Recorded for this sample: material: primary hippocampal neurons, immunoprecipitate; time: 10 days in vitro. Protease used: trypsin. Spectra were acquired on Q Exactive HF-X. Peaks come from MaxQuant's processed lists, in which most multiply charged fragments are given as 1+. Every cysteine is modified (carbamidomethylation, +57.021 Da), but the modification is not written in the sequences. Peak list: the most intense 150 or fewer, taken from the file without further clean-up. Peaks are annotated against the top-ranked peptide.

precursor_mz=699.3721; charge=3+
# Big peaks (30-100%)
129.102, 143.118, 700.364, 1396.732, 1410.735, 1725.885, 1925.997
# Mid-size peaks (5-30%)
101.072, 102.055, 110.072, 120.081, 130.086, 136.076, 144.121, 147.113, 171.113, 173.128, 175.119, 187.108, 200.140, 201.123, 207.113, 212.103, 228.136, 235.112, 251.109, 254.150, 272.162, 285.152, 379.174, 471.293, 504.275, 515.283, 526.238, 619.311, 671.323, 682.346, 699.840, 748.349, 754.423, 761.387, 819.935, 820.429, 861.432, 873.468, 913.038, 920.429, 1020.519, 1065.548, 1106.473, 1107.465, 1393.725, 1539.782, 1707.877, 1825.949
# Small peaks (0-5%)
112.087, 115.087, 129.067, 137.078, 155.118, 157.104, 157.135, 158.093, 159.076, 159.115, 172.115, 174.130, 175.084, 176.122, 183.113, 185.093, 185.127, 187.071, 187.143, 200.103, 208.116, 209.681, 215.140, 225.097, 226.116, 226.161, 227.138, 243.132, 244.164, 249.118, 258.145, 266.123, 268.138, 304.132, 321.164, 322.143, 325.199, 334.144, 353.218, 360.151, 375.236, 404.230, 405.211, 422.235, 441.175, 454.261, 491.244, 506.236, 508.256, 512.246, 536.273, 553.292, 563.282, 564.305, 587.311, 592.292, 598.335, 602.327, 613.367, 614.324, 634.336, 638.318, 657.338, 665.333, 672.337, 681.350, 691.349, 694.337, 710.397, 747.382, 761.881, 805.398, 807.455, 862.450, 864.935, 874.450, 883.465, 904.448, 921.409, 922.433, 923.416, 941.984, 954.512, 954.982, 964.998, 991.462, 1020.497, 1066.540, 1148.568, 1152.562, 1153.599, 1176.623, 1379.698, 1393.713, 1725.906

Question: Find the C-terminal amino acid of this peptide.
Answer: Residue: arginine (R).

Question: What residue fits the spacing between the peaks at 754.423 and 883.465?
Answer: The separation is 129.042, consistent with glutamate (E) at residue mass 129.043.

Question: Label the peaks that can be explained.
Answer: 1725.89 -> y14; 143.12 -> a2; 1410.74 -> y11; 1926.00 -> y16; 173.13 -> internal TV-CO; 110.07 -> imm H; 171.11 -> b2; 175.12 -> y1; 254.15 -> b3-H2O; 272.16 -> b3; 136.08 -> imm Y; 1020.52 -> y8; 1539.78 -> y12; 819.94 -> y13++; 120.08 -> imm F; 1393.73 -> y11-NH3; 1707.88 -> y14-H2O; 754.42 -> y6; 201.12 -> internal TV; 761.39 -> y12-H2O++; 187.11 -> internal VS; 144.12 -> a2 isotope; 102.06 -> imm E; 215.14 -> internal IT; 353.22 -> b4-H2O; 1176.62 -> y9; 657.34 -> y10++; 112.09 -> imm R-NH3; 159.08 -> internal EG-CO; 187.07 -> internal EG; 158.09 -> y1-NH3; 244.16 -> a3; 883.47 -> y7; 172.12 -> b2 isotope; 183.11 -> internal TV-H2O; 954.98 -> y16-NH3++; 176.12 -> y1 isotope; 598.34 -> y4; 174.13 -> internal TV-CO isotope; 187.14 -> internal IT-CO; 137.08 -> imm Y isotope; 691.35 -> b13-H2O++

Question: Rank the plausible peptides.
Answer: GITVSVEPHRHEGVFIYR
Reliability: near certain, 99%